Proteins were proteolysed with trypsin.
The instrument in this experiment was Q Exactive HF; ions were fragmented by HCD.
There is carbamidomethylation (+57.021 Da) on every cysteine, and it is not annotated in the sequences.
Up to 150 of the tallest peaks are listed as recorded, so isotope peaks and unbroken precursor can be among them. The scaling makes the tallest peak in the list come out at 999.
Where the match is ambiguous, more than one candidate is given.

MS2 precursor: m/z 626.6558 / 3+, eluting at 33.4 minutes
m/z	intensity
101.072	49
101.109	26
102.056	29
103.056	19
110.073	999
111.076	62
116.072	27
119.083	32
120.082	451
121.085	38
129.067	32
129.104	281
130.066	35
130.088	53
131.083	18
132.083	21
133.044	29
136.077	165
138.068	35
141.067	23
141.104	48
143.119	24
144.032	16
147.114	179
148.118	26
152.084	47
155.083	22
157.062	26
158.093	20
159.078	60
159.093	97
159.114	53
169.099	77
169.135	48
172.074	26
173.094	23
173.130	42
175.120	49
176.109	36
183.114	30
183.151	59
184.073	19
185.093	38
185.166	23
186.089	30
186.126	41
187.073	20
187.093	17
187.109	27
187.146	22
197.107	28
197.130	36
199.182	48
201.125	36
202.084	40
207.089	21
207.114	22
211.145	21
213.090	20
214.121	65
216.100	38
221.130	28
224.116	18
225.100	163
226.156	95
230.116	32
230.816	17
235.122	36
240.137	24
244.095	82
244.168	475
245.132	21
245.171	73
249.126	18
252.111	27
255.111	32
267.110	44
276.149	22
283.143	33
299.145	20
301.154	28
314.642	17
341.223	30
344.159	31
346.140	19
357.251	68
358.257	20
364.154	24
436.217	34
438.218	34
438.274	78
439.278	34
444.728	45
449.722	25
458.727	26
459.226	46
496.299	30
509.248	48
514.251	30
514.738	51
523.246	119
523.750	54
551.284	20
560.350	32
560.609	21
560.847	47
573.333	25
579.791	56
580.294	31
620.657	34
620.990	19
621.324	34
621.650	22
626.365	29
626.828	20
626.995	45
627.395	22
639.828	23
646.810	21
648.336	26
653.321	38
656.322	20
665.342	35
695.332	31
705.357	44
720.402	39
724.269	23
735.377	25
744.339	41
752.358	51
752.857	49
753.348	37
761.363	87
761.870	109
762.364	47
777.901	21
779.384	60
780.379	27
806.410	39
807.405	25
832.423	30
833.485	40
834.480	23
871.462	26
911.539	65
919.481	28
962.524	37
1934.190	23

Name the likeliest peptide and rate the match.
{"HSVNINNHELFTDLPK": 0.99}

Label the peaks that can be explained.
147.114 is y1 +K, 244.168 is y2 +P, 357.251 is y3 +L, 573.333 is y5 +TD, 720.402 is y6 +F, 833.485 is y7 +L, 962.524 is y8 +E, 777.901 is y13++, 225.100 is b2 +HS, 438.218 is b4 +VN, 276.149 is b5++ +I, 665.342 is b6 +N, 779.384 is b7 +N, 458.727 is b8++ +H, 523.246 is b9++ +E, 579.791 is b10++ +L, 653.321 is b11++ +F, 761.363 is b13++ +TD, 129.104 is y1-H2O, 130.088 is y1-NH3, 226.156 is y2-H2O, 207.089 is b2-H2O, 449.722 is b8-H2O++, 514.251 is b9-H2O++, 514.738 is b9-NH3++, 695.332 is b12-NH3++, 752.358 is b13-H2O++, 197.107 is a2, 620.657 is precursor-H2O+++, 159.114 is internal SV-CO, 169.099 is internal SV-H2O, 183.151 is internal LP-CO, 186.126 is internal VN-CO, 187.109 is internal SV, 211.145 is internal LP, 214.121 is internal VN, 221.130 is internal FT-CO, 224.116 is internal NH-CO, 249.126 is internal FT, 252.111 is internal NH, 267.110 is internal HE, 283.143 is internal SVN-H2O, 301.154 is internal SVN, 346.140 is internal FTD-H2O, 364.154 is internal FTD, 101.109 is Imm-K, 102.056 is Imm-E, 110.073 is Imm-H, 120.082 is Imm-F, 111.076 is Imm-H isotope, 121.085 is Imm-F isotope, 148.118 is y1 isotope, 245.171 is y2 isotope, 358.257 is y3 isotope, 523.750 is b9++ isotope, 580.294 is b10++ isotope, 620.990 is precursor-H2O+++ isotope, 621.324 is precursor-H2O+++ 2nd isotope, 752.857 is b13-H2O++ isotope, 761.870 is b13++ isotope

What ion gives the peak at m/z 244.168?
m/z 244.168 = y2; the last 2 residues (PK), charge 1+.